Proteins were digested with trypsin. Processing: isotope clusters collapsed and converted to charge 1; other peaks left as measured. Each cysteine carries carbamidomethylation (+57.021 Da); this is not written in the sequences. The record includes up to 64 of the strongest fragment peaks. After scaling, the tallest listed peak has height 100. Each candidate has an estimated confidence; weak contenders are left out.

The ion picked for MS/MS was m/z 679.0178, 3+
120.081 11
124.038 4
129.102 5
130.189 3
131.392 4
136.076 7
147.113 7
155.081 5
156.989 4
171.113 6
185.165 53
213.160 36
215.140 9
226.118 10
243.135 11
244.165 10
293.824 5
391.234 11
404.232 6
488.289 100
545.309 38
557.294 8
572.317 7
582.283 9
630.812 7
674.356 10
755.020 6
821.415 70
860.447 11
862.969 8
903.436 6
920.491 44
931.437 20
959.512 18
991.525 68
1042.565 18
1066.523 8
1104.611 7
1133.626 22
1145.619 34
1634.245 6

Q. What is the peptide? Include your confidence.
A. IVTASEDNTLAVFEGPPFK
Match confidence: very strong, 99%

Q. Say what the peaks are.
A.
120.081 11 imm F
124.038 4 unknown
129.102 5 y1-18
130.189 3 unknown
131.392 4 unknown
136.076 7 unknown
147.113 7 y1
155.081 5 internal-GP
156.989 4 unknown
171.113 6 internal-AV
185.165 53 a2
213.160 36 b2
215.140 9 internal-TL
226.118 10 unknown
243.135 11 unknown
244.165 10 unknown
293.824 5 unknown
391.234 11 y3
404.232 6 unknown
488.289 100 y4
545.309 38 y5
557.294 8 unknown
572.317 7 unknown
582.283 9 unknown
630.812 7 unknown
674.356 10 y6
755.020 6 unknown
821.415 70 y7
860.447 11 unknown
862.969 8 unknown
903.436 6 y17-17^2+
920.491 44 y8
931.437 20 b9
959.512 18 unknown
991.525 68 y9
1042.565 18 unknown
1066.523 8 unknown
1104.611 7 y10
1133.626 22 unknown
1145.619 34 unknown
1634.245 6 unknown